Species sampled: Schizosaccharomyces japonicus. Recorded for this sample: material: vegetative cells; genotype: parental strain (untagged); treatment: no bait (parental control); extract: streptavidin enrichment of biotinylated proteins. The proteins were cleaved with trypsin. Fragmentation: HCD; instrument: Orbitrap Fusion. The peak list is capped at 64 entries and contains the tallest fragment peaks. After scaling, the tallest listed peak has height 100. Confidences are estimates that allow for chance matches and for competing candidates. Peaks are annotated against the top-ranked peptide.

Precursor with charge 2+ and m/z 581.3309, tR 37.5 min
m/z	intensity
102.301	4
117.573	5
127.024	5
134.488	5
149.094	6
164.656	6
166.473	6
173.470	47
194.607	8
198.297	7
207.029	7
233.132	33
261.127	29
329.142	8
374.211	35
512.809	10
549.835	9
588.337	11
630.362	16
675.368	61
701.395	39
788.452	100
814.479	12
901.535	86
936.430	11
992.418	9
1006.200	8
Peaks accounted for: 588.337 = y6, 675.368 = y7 +S, 788.452 = y8 +L, 901.535 = y9 +L, 261.127 = b2 +M(+15.99)L, 374.211 = b3 +L, 233.132 = a2
Best match: M(+15.99)LLLSSSGPIK [0.85]; alternatively anything else [0.15]
PTMs: oxidation on M1 | Molecular formula: C51H92N12O16S | Calculated monoisotopic mass: 1160.6475 Da | Precursor mass error: -0.2 ppm | Bond coverage: 4 of 10 | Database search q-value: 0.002 | From protein: Fatty acid synthase subunit alpha (fas2, B6K892) | Protein's organism: Schizosaccharomyces japonicus | Neutral mass: 1160.647 Da | Peptide ends: one end was not made by the enzyme | Residues whose order the peaks leave open: M1-L2, S6-K11